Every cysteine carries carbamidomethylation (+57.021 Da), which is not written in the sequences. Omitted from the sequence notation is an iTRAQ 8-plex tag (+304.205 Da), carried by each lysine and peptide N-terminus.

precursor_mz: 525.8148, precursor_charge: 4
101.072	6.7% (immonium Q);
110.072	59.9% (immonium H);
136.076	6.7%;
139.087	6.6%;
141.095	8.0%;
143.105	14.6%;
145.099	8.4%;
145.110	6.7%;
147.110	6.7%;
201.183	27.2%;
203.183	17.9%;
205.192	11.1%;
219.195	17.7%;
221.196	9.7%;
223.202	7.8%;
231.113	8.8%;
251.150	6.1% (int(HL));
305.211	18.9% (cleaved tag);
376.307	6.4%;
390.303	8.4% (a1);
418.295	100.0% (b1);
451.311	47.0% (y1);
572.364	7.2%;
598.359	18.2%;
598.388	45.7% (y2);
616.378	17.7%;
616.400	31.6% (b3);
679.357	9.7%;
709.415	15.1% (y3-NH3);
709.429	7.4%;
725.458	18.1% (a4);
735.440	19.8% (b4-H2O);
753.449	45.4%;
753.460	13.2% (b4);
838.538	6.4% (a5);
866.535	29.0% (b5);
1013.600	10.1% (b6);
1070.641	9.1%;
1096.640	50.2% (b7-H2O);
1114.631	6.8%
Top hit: IPTHLFTFIQFK [99%]
Calculated monoisotopic mass: 2099.2393 Da | Error: -4.4 ppm | Matched intensity: 63% | Bond coverage: 7 of 11 | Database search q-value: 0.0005 | Taxon: Felis catus | Precursor neutral mass: 2099.230 Da | Residues whose order the peaks leave open: P2-T3, T7-Q10

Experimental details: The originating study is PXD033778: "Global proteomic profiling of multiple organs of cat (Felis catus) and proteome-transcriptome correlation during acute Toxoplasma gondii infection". The analysed material came from Felis catus. Sample conditions: time: 7 days post-infection. Proteins were cut into peptides with trypsin. MS/MS acquired on TripleTOF 5600.